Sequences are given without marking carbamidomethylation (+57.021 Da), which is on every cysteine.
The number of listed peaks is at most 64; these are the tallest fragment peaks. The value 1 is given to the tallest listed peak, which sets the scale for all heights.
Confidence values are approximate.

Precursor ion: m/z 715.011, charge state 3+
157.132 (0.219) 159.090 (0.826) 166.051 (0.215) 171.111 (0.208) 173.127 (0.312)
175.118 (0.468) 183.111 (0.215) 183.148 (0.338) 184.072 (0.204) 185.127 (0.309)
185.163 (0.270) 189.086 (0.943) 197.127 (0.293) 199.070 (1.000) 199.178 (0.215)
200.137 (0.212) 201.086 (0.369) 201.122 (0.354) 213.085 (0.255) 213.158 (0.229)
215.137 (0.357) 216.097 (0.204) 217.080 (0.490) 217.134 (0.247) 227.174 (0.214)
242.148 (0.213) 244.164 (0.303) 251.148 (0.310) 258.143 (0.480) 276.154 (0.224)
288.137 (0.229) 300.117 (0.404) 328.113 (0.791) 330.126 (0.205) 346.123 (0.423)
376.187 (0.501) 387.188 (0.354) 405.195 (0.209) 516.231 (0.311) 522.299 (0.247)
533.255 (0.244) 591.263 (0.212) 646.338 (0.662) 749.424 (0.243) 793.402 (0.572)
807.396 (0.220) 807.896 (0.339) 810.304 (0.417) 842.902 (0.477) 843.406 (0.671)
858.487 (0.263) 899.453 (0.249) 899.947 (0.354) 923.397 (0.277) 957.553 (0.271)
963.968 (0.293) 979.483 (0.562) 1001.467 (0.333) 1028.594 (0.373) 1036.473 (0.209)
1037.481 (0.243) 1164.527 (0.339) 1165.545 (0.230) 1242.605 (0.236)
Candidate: DTELAEELLQWFLQEEK with a sodium ion in place of a proton (+21.982 Da) (unlocalised)
Assignment confidence: 90%
Ion assignments: y2 +EK at 276.154 | y3 +E at 405.195 | y4 +Q at 533.255 | y5 +L at 646.338 | y6 +F at 793.402 | y7 +W at 979.483 | y12 2+ at 807.396 | y13 2+ +A at 842.902 | y14 2+ +L at 899.453 | y15 2+ +E at 963.968 | b2 +DT at 217.080 | b3 +E at 346.123 | b7 at 810.304 | b8 +L at 923.397 | b9 +L at 1036.473 | b10 +Q at 1164.527 | y2-H2O at 258.143 | y3-H2O at 387.188 | y4-NH3 at 516.231 | b2-H2O at 199.070 | b3-H2O at 328.113 | a2 at 189.086 | internal LA-CO at 157.132 | internal LA at 185.127 | internal LL-CO at 199.178 | internal AE at 201.086 | internal LL at 227.174 | internal LQ at 242.148 | imm W at 159.090 | y12 2+ M+1 at 807.896 | y13 2+ M+1 at 843.406 | b9 M+1 at 1037.481

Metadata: Sample origin: Mus musculus. Recorded for this sample: genotype: wild type. The digesting enzyme was trypsin. The instrument in this experiment was Q Exactive Plus; ions were fragmented by HCD.